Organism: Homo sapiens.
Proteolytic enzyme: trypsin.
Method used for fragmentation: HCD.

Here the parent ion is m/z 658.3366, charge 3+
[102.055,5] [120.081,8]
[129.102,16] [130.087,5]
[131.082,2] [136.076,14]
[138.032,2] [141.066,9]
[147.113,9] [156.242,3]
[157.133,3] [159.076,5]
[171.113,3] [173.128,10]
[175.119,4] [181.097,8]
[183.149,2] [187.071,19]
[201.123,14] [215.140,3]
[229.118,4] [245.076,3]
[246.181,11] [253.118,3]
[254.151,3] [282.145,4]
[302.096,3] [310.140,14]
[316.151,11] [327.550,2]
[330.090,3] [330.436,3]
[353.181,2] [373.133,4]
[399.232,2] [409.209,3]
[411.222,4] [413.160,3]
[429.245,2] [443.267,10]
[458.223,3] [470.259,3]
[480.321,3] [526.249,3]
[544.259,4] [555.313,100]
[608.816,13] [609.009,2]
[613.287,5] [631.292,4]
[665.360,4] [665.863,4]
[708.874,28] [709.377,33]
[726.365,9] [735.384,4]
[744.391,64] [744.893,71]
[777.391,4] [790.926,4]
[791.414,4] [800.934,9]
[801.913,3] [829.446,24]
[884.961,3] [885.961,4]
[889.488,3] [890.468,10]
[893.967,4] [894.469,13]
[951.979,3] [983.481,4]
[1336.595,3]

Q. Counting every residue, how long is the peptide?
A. The peptide has 19 residues.

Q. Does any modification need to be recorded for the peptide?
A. None to report.

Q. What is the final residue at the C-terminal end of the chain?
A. It is arginine (R).

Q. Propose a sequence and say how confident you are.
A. ADEGLASLSEDGRSPISIR, very strong, 99%

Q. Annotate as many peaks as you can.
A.
175.119	y1 +R
443.267	y8^2
608.816	y11^2 +SED
665.360	y12^2 +L
708.874	y13^2 +S
744.391	y14^2 +A
800.934	y15^2 +L
829.446	y16^2 +G
893.967	y17^2 +E
187.071	b2 +AD
373.133	b4 +EG
735.384	y14-18^2
884.961	y17-18^2
159.076	a2
302.096	internal DEG
102.055	imm. E
665.863	y12^2 13C
709.377	y13^2 13C
744.893	y14^2 13C